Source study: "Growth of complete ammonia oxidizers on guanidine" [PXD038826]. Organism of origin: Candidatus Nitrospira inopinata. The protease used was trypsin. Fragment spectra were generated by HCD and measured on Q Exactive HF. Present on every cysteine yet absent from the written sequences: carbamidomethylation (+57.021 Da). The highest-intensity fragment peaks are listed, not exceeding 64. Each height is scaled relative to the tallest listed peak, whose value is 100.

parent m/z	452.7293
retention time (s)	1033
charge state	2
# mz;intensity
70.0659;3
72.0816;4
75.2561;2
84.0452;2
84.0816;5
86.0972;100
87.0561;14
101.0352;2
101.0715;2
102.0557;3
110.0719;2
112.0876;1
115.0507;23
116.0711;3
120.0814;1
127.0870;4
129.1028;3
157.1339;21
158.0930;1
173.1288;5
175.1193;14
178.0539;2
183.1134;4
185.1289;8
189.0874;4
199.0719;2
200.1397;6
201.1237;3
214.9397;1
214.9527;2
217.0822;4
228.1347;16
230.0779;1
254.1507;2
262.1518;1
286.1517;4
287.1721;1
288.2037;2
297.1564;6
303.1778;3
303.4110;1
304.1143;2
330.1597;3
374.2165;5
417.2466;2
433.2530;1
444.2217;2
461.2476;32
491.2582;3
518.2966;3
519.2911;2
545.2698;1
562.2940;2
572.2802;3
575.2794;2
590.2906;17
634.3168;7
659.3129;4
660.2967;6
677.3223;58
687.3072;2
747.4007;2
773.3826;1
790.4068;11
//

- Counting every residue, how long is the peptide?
  Number of residues: 8.

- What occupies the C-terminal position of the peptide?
  Arginine, symbol R.

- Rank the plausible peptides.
  (carb)-ALSESAQR
Confidence: very likely

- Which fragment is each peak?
  175.1193 -> y1; 303.1778 -> y2; 374.2165 -> y3; 461.2476 -> y4; 590.2906 -> y5; 677.3223 -> y6; 790.4068 -> y7; 115.0507 -> b1; 228.1347 -> b2; 158.0930 -> y1-NH3; 286.1517 -> y2-NH3; 572.2802 -> y5-H2O; 659.3129 -> y6-H2O; 660.2967 -> y6-NH3; 330.1597 -> y6-H2O^2; 773.3826 -> y7-NH3; 297.1564 -> b3-H2O; 87.0561 -> a1; 200.1397 -> a2; 287.1721 -> a3; 173.1288 -> internal LS-CO; 183.1134 -> internal LS-H2O; 189.0874 -> internal SE-CO; 199.0719 -> internal SE-H2O; 201.1237 -> internal LS; 217.0822 -> internal SE; 304.1143 -> internal SES; 84.0452 -> Imm-E-H2O; 86.0972 -> Imm-L/I; 101.0715 -> Imm-Q; 102.0557 -> Imm-E; 112.0876 -> Imm-R-NH3

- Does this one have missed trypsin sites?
  Missed sites: 0.

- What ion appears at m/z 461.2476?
  The annotation at m/z 461.2476 is y4, which stands for the last 4 residues (SAQR), charge 1+.

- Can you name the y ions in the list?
  y1, y2, y3, y4, y5, y6 and y7.